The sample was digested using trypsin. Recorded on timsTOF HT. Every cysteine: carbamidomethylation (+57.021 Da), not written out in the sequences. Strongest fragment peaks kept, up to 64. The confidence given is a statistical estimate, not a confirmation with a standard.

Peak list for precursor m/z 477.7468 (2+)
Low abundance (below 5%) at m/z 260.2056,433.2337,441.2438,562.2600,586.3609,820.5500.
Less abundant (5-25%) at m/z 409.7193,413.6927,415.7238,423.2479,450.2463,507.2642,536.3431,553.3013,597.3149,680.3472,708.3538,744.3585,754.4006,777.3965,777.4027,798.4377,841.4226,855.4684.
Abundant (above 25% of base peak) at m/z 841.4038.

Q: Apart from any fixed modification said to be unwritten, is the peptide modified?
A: Yes; oxidation on M3.

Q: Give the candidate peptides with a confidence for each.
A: LPM[Oxidation]FFQR (98%)

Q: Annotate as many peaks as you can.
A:
m/z 450.2463: y3+
m/z 597.3149: y4+
m/z 744.3585: y5+
m/z 841.4038: y6+
m/z 680.3472: y5-CH4SO+
m/z 777.4027: y6-CH4SO+

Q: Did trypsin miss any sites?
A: Missed cleavages: none.

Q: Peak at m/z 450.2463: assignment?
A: The signal at m/z 450.2463 corresponds to y3+, namely the last 3 residues (FQR), charge 1+.